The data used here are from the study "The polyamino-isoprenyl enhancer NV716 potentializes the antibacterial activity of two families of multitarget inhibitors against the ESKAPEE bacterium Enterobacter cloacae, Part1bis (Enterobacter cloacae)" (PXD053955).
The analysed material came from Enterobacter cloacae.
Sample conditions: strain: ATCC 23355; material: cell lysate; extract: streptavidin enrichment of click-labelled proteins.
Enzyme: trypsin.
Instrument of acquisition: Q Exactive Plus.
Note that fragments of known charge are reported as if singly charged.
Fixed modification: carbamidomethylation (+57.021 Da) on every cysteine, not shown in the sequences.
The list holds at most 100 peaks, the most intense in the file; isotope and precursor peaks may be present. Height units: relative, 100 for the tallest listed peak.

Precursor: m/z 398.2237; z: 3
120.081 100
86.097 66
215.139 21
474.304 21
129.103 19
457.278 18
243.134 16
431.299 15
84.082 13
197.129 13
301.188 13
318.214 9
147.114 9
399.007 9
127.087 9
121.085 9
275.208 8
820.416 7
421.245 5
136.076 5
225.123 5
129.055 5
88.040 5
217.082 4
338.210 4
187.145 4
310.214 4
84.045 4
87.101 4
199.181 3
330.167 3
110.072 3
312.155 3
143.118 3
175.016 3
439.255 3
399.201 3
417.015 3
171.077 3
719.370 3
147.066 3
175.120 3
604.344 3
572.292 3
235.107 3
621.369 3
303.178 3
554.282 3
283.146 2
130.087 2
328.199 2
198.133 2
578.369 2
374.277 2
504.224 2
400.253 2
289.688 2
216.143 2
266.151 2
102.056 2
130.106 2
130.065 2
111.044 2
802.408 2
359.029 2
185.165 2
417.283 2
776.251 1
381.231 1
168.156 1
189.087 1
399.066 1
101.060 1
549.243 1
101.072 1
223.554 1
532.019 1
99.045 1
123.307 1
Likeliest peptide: ELITDFGVK[Carbamyl]K 0.90
Mass error: -0.6 ppm
Explained intensity: 72%
Bond coverage: 6 of 9
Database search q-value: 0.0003
Protein: Purine nucleoside phosphorylase DeoD-type (deoD, A0A144DXX3)
Protein positions: 76-85
Species: Enterobacter cloacae
Fragment annotation:
m/z 84.045: imm(E-H2O)
m/z 84.082: imm(K-NH3)
m/z 86.097: imm(L/I)
m/z 87.101: imm(L/I) isotope
m/z 88.040: imm(D)
m/z 102.056: a1
m/z 120.081: imm(F)
m/z 121.085: imm(F) isotope
m/z 129.103: y1-H2O
m/z 130.087: y1-NH3
m/z 130.106: y1-H2O isotope
m/z 147.114: y1
m/z 189.087: int(TD-CO)
m/z 215.139: a2
m/z 216.143: a2 isotope
m/z 217.082: int(TD)
m/z 225.123: b2-H2O
m/z 243.134: b2
m/z 301.188: y2-NH3
m/z 312.155: int(ITD-H2O)
m/z 318.214: y2
m/z 328.199: int(GVK[Carbamyl])
m/z 330.167: int(ITD)
m/z 338.210: b3-H2O
m/z 400.253: y3-NH3
m/z 417.283: y3
m/z 439.255: b4-H2O
m/z 457.278: y4-NH3
m/z 474.304: y4
m/z 554.282: b5-H2O
m/z 572.292: b5
m/z 604.344: y5-NH3
m/z 621.369: y5
m/z 719.370: b6
m/z 820.416: y7-NH3